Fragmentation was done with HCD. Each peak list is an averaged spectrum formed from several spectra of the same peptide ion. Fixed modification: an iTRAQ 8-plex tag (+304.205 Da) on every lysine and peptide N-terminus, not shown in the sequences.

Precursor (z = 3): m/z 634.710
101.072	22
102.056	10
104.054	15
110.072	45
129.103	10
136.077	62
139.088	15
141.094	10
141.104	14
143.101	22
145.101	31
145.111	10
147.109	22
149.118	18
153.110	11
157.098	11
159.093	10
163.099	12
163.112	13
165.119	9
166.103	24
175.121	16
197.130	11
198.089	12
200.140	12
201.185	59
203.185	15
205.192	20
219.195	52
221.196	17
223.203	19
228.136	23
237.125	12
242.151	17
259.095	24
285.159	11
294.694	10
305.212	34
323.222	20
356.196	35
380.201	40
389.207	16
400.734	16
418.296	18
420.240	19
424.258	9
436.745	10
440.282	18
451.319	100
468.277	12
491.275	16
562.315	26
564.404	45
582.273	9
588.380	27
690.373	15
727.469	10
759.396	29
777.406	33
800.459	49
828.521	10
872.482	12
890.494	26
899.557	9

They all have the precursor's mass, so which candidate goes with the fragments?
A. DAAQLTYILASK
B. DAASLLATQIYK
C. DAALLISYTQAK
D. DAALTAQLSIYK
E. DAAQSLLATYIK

It is E, DAAQSLLATYIK.

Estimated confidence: 0.99
Assignments: 101.072 imm. Q, 136.077 imm. Y, 305.212 cleaved tag, 420.240 b1+, 451.319 y1+, 491.275 b2+, 562.315 b3+, 564.404 y2+, 690.373 b4+, 727.469 y3+, 759.396 b5-H2O+, 777.406 b5+, 828.521 y4+, 872.482 b6-H2O+, 890.494 b6+, 899.557 y5+